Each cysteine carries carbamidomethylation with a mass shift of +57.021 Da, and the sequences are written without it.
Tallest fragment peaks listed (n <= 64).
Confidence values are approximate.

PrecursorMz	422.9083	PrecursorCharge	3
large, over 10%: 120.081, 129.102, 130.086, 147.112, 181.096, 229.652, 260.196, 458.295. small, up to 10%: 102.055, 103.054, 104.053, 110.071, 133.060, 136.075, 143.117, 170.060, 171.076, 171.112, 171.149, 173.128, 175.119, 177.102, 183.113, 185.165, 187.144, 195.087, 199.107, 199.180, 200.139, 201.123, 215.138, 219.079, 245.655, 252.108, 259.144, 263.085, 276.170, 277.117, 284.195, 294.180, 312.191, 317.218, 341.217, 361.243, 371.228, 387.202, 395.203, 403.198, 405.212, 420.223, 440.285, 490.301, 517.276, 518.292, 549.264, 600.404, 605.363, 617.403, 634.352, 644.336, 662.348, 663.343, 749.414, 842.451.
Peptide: KFEISGFPTIK
Confidence in the match: 99%
Modifications: none
Theoretical neutral mass: 1265.7020 Da
Explained intensity: 73%
Bond coverage: 8 of 10
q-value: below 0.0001
Neutral mass: 1265.703 Da
Residues the ladder does not order: K1-F2, S5-G6
Labelled peaks: imm F 120.081; y(4) 458.295; y(1) 147.112; y(4)(2+) 229.652; y(1)-18 129.102; y(2) 260.196; y(1)-17 130.086; PT-18 internal 181.096; PT internal 199.107; b(3) 405.212; b(6) 662.348; y(4)-18 440.285; y(3) 361.243; b(4) 518.292; y(5)-18(2+) 294.180; TI-28 internal 187.144; PT-28 internal 171.112; FE internal 277.117; y(7) 749.414; a(6) 634.352; IS internal 201.123; y(5) 605.363; b(3)-18 387.202; b(6)-18 644.336; b(2) 276.170; IS-28 internal 173.128; GFPT internal 403.198; PTI internal 312.191; IS-18 internal 183.113; TI internal 215.138; b(2)-17 259.144; a(4) 490.301; imm E 102.055

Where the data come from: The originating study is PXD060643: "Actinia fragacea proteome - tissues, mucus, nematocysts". The sample derives from Actinia fragacea. Experimental condition: material: nematocysts; extract: SDT buffer protein extract, trypsin digest. Digestion was done with trypsin. What were the spectra measured on? Q Exactive HF.